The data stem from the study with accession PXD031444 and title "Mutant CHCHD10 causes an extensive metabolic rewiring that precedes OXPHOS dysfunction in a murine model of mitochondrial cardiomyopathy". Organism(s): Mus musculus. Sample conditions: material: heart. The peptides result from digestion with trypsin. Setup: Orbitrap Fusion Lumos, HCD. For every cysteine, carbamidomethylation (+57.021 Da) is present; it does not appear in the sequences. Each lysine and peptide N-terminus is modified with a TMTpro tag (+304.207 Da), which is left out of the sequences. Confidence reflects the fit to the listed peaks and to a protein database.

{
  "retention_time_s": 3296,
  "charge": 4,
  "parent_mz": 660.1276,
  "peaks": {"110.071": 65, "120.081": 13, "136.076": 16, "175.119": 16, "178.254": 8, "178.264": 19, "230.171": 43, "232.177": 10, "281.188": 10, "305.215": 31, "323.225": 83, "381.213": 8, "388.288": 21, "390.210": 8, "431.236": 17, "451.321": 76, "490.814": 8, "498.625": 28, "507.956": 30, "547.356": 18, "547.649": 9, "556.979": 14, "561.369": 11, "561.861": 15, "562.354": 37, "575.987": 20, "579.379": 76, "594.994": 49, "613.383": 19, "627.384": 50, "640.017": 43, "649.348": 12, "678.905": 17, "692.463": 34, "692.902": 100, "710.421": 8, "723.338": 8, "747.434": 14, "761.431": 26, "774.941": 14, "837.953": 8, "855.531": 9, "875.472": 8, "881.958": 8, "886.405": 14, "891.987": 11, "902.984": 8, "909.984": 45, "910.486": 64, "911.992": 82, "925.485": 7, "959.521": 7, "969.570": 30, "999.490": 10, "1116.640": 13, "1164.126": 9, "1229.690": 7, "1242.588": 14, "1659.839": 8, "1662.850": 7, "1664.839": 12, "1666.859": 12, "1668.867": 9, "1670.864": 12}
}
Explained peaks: 110.071: imm H, 120.081: imm F, 136.076: imm Y, 305.215: whole tag, 451.321: y1, 507.956: b8+++, 556.979: b9+++, 561.369: y2-H2O, 561.861: b5++, 562.354: y2-NH3, 575.987: b10+++, 579.379: y2, 594.994: b11+++, 627.384: b6++, 649.348: b12+++, 692.463: y3, 692.902: b7++, 761.431: b8++, 855.531: y4, 891.987: b11++, 969.570: y6, 1116.640: y7
Suggested sequence: KALSNMMHFGGYIQK
ID confidence: high
Runners-up: none found
Elemental formula: C101[13C]21H196N24[15N]6O29S2; Calculated monoisotopic mass: 2636.4753 Da; Mass error: +2.3 ppm; Intensity explained: 49%; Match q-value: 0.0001; From protein: Troponin T, cardiac muscle (Tnnt2, P50752); Taxon: Mus musculus
Probable co-eluting peptide: KGWLYYEAGQR/3 at m/z 660.38, with 175.119: y1, 431.236: y4, 723.338: y6, 886.405: y7, 999.490: y8, 1242.588: y10